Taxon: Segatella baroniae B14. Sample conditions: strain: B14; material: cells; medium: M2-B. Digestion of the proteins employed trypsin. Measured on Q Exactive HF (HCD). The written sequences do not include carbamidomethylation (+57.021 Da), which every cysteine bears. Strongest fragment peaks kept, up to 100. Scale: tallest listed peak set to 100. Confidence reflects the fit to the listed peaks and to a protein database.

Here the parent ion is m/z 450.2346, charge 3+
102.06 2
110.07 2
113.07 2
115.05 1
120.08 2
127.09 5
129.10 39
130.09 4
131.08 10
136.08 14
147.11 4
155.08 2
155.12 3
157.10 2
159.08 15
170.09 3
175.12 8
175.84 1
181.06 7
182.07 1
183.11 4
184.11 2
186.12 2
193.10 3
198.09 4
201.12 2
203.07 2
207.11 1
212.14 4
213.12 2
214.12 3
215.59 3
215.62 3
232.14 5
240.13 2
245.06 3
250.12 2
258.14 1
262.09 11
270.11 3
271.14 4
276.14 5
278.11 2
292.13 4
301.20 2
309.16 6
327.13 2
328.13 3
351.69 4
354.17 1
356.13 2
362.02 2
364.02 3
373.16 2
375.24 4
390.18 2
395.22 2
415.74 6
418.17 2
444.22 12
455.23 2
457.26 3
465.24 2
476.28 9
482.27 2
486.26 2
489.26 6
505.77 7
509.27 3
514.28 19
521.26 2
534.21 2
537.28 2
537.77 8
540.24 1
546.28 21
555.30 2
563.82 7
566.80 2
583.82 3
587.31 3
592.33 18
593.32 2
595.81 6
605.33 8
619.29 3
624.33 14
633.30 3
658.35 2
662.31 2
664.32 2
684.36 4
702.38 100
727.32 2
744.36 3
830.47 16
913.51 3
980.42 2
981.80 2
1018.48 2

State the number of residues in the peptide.
12 residues.

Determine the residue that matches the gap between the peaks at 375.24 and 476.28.
The residue matching the gap of 101.04 is threonine (T), residue mass 101.05.

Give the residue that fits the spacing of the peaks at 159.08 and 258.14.
The spacing of 99.06 matches valine (V), whose residue mass is 99.07.

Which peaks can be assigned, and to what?
immonium E (102.06), internal-GV-CO (129.10), a2 (131.08), internal-GV (157.10), b2 (159.08), y1 (175.12), internal-TV-H2O (183.11), internal-VN-CO (186.12), internal-TV (201.12), internal-VN (214.12), b3-H2O (240.13), b3 (258.14), internal-NM(ox) (262.09), internal-GVN (271.14), internal-M(ox)K (276.14), y6²⁺ (351.69), b4-H2O (354.17), y3 (375.24), y7²⁺ (415.74), b5-CH4SO (455.23), y8-CH4SO²⁺ (457.26), y4 (476.28), y8²⁺ (489.26), y9-CH4SO²⁺ (514.28), y9-H2O²⁺ (537.28), y9-NH3²⁺ (537.77), y9²⁺ (546.28), y10-CH4SO²⁺ (563.82), y5-H2O (587.31), y11-CH4SO²⁺ (592.33), y10²⁺ (595.81), y11²⁺ (624.33), y6-H2O (684.36), y6 (702.38), y7 (830.47), y8-CH4SO (913.51)

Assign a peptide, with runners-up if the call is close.
TGVNM(ox)KPETTVR, probability 99%

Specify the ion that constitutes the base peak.
What appears at m/z 702.38 is y6, namely the last 6 residues (PETTVR), charge 1+.